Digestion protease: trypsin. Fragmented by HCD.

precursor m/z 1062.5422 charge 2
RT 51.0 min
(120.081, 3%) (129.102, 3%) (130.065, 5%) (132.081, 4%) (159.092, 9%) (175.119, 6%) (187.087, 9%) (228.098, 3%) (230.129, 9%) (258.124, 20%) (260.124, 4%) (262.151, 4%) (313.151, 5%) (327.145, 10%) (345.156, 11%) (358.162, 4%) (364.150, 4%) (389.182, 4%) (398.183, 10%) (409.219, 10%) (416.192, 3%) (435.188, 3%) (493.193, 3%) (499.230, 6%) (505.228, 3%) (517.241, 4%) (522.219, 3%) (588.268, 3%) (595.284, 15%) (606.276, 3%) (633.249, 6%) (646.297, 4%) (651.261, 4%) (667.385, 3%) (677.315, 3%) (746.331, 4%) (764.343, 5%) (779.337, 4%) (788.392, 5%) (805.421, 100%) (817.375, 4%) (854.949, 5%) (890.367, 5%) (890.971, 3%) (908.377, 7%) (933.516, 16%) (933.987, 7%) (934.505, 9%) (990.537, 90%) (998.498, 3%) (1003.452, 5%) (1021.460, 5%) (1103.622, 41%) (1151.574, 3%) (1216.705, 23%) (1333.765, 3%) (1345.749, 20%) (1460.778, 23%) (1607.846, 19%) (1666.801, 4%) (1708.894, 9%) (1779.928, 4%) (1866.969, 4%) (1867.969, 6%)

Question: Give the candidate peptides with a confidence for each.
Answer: AWSATFDELIGKPIGEFSR [0.99]

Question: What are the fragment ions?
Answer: 120.081 (imm(F)), 159.092 (imm(W)), 175.119 (y1), 230.129 (a2), 258.124 (b2), 260.124 (internal-SAT), 262.151 (y2), 327.145 (b3-H2O), 345.156 (b3), 358.162 (internal-DEL), 364.150 (internal-TFD), 398.183 (b4-H2O), 409.219 (y3), 416.192 (b4), 435.188 (internal-ATFD), 493.193 (internal-TFDE), 499.230 (b5-H2O), 505.228 (internal-FDEL), 517.241 (b5), 595.284 (y5), 646.297 (b6-H2O), 779.337 (b7), 788.392 (y7-NH3), 805.421 (y7), 854.949 (y15++), 890.367 (b8-H2O), 908.377 (b8), 933.516 (y8), 933.987 (y17++), 990.537 (y9), 1003.452 (b9-H2O), 1021.460 (b9), 1103.622 (y10), 1216.705 (y11), 1345.749 (y12), 1460.778 (y13), 1607.846 (y14), 1708.894 (y15), 1779.928 (y16), 1866.969 (y17), 1867.969 (y17 isotope)

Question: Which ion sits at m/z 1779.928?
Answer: Ion y16 is the peak at m/z 1779.928: the last 16 residues (ATFDELIGKPIGEFSR), charge 1+.